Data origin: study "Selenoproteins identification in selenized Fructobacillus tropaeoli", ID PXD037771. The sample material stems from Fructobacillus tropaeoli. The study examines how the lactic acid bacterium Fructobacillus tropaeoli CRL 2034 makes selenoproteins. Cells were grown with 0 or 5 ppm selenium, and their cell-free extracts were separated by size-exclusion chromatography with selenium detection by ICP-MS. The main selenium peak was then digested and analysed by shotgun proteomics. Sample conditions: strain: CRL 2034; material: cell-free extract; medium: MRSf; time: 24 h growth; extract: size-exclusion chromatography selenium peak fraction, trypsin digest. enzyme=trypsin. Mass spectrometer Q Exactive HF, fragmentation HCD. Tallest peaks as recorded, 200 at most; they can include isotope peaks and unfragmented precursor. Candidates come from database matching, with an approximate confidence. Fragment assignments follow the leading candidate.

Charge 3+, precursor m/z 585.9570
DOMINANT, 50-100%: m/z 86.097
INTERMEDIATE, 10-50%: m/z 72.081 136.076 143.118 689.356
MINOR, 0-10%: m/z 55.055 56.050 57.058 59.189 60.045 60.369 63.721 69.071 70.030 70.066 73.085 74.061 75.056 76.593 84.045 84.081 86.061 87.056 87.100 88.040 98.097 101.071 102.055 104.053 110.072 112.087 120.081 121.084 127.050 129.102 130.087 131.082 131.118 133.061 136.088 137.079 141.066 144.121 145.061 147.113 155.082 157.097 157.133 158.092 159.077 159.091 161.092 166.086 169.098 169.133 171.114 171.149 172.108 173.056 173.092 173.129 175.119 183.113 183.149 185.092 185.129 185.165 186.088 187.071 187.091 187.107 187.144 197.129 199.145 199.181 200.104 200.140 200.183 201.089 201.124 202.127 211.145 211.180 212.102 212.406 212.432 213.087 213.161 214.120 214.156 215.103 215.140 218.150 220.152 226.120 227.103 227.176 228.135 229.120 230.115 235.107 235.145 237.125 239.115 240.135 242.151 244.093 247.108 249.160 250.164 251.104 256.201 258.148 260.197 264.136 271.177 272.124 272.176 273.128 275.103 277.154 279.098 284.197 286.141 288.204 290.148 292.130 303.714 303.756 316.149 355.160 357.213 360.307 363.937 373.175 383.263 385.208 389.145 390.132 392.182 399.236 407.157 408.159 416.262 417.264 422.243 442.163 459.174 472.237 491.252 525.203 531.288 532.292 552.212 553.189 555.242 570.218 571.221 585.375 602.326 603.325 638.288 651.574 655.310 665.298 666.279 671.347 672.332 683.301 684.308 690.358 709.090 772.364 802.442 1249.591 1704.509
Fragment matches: 60.05 immonium S, 72.08 immonium V, 73.09 immonium V isotope, 84.05 immonium Q-NH3, 86.10 immonium L/I, 87.10 immonium L/I isotope, 88.04 immonium D, 101.07 a1, 112.09 immonium R-NH3, 129.10 internal VG-CO, 131.08 internal SA-CO, 136.08 immonium Y, 137.08 immonium Y isotope, 141.07 internal SA-H2O, 145.06 internal GD-CO, 157.10 internal VG, 158.09 y1-NH3, 159.08 internal SA, 173.06 internal GD, 173.13 internal IS-CO, 175.12 y1, 183.11 internal IS-H2O, 185.17 internal IV-CO, 187.07 internal AD, 201.12 internal IS, 202.13 internal IS isotope, 213.16 internal IV, 214.16 internal QL-CO, 229.12 internal DI, 242.15 internal QL, 244.09 internal DQ, 249.16 internal YI-CO, 250.16 internal YI-CO isotope, 251.10 internal YD-CO, 264.14 a2, 271.18 y2-NH3, 272.12 internal VGD, 273.13 internal VGD isotope, 275.10 b2-NH3, 277.15 internal YI, 279.10 internal YD, 286.14 internal GDI, 288.20 y2, 292.13 b2, 316.15 internal DIS, 373.18 internal GDIS, 385.21 internal IVGD, 389.15 b3-H2O, 390.13 b3-NH3, 392.18 internal DYI, 399.24 y3-NH3, 407.16 b3, 408.16 b3 isotope, 416.26 y3, 417.26 y3 isotope, 442.16 internal YDY, 491.25 internal DYIV, 531.29 y4, 532.29 y4 isotope, 552.21 b4-H2O, 553.19 b4-NH3, 555.24 internal YDYI, 570.22 b4, 571.22 b4 isotope, 602.33 y5, 603.33 y5 isotope, 655.31 a5, 665.30 b5-H2O, 666.28 b5-NH3, 671.35 y6-H2O, 672.33 y6-NH3, 683.30 b5, 684.31 b5 isotope, 689.36 y6, 690.36 y6 isotope, 802.44 y7
Sequence: QYDYIVGDISADQLR, secure, 99%
Mods: none
Chemical formula: C77H118N20O27
Calculated mass: 1754.8475 Da
Precursor error: +0.9 ppm
Intensity explained: 67%
Bonds covered: 11 of 14
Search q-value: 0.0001
Residues the ladder does not order: Q1-Y2, V6-D8